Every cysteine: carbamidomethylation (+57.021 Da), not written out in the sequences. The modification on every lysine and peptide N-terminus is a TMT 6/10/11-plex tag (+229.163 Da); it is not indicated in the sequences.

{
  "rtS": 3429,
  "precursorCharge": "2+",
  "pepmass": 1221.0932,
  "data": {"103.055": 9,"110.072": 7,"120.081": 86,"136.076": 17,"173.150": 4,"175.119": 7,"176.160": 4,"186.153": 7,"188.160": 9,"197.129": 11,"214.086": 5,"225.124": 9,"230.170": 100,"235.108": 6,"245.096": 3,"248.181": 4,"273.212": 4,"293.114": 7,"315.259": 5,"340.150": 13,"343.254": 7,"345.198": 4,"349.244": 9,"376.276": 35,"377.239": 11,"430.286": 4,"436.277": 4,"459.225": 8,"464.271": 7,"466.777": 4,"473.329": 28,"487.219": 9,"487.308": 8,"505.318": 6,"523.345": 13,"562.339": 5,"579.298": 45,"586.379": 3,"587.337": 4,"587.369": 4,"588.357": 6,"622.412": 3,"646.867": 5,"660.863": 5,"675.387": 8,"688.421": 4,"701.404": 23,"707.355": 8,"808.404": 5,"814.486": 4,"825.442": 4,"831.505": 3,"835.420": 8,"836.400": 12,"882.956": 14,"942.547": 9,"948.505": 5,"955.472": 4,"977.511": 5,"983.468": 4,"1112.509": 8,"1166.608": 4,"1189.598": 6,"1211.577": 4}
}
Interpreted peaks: 120.081 = immonium F, 230.170 = intact tag, 349.244 = a1, 376.276 = y1, 377.239 = b1, 436.277 = a2, 464.271 = b2, 487.308 = y2-H2O, 505.318 = y2, 579.298 = b3, 588.357 = y3-CH4SO, 675.387 = y4-CH4SO, 707.355 = b4, 808.404 = a5, 835.420 = y5-CH4SO, 836.400 = b5, 948.505 = y6-CH4SO, 955.472 = a6, 983.468 = b6, 1112.509 = b7, 1166.608 = y8-CH4SO, 1211.577 = b8
Rank 1: FSDQEFEVAFLCSM(ox)EK (prob. 99%)
Modifications: oxidation on M14; Calculated mass: 2440.1696 Da; Mass error: +0.9 ppm; Share of listed intensity explained: 56%; Backbone bonds with an ion: 10 of 15; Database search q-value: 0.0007; Organism: Mus musculus; Stretches of unproven order: A9-M14

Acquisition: Species sampled: Mus musculus. Sample conditions: strain: C57BL/6 background; material: tibialis anterior muscle; health: mixed: healthy and Duchenne muscular dystrophy models; time: 80 weeks of age; multiplexed genotypes: wild type, mdx, mdx52 (3 mice each); fraction: IEF fraction 19. Digestion of the proteins employed trypsin. Instrument = Q Exactive; fragmentation = HCD.